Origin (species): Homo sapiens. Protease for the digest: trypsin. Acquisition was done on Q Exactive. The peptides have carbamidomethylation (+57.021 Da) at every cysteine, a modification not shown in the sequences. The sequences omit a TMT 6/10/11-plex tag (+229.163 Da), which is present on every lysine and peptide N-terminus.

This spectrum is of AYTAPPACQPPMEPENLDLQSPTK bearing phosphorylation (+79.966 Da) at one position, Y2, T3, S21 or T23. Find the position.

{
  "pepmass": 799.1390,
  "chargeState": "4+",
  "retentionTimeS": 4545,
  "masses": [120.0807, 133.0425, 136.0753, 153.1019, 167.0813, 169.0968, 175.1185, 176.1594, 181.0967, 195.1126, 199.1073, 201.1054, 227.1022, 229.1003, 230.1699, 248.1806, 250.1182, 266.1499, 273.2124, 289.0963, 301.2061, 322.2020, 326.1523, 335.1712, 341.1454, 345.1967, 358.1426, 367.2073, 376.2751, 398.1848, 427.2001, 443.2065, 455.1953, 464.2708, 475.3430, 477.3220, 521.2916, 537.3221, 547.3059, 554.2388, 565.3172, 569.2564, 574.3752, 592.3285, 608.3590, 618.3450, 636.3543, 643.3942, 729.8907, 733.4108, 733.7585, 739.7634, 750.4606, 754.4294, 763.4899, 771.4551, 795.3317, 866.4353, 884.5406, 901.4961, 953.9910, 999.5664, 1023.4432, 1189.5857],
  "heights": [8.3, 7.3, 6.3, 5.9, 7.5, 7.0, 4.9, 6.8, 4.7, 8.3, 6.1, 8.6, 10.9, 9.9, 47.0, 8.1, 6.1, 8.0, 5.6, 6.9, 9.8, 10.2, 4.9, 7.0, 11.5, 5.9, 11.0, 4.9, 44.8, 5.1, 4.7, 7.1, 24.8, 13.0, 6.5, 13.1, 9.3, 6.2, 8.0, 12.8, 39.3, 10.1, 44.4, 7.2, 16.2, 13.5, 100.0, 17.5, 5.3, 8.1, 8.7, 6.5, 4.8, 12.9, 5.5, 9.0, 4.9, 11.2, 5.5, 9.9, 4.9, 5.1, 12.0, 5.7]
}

S21 is the modified position, so the peptide reads AYTAPPACQPPMEPENLDLQS(ph)PTK. Evidence: y2 at 477.3220 and y3 at 574.3752. Fits S21. Does not fit T23. The ion evidence from b3 at 565.3172, b4 at 636.3543 and b7 at 901.4961 matches a modified S21 and not a modification on T3. The assignment to S21 agrees with b2 at 464.2708, b3 at 565.3172 and b4 at 636.3543, while the assignment to Y2 does not.

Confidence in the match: confident, 99%
Identified fragments:
133.0425  imm(C(cam))
136.0753  imm(Y)
169.0968  int(AP)
181.0967  int(PT-H2O)
195.1126  int(PP)
199.1073  int(PT)
201.1054  int(PM-CO)
227.1022  int(EP)
229.1003  int(PM)
230.1699  cleaved tag
266.1499  int(APP)
273.2124  a1
289.0963  int(CQ)
301.2061  b1
322.2020  y4-H3PO4 2+
326.1523  int(PPM)
341.1454  int(PEN)
358.1426  int(PME)
376.2751  y1
455.1953  int(PPME)
464.2708  b2
477.3220  y2
537.3221  a3
547.3059  b3-H2O
554.2388  int(PPACQ)
565.3172  b3
569.2564  int(PENLD)
574.3752  y3
608.3590  a4
618.3450  b4-H2O
636.3543  b4
643.3942  y4-H3PO4
733.4108  b5
771.4551  y5-H3PO4
884.5406  y6-H3PO4
901.4961  b7
953.9910  y15-H3PO4 2+
999.5664  y7-H3PO4
1189.5857  b9